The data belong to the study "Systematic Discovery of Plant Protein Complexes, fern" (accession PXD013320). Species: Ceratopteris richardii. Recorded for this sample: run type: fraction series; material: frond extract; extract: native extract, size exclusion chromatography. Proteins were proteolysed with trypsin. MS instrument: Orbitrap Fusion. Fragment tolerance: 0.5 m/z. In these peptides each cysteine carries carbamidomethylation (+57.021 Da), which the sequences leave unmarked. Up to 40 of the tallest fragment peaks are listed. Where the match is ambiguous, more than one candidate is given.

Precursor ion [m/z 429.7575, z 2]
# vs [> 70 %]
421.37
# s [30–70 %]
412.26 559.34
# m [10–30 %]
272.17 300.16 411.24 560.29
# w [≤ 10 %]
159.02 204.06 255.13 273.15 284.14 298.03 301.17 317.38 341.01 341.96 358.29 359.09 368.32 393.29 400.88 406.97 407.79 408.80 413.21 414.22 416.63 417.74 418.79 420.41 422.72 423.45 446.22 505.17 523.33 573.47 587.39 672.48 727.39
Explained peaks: 446.22 (y_4) | 559.34 (y_5 +L) | 672.48 (y_6 +I) | 300.16 (b_2 +WI) | 413.21 (b_3 +L) | 272.17 (a_2) | 414.22 (b_3 M+1) | 560.29 (y_5 M+1)
Possible sequences:
1) WILEIGK 99%
Modified residues: none; Formula: C42H67N9O10; Order not shown by the fragments: E4-K7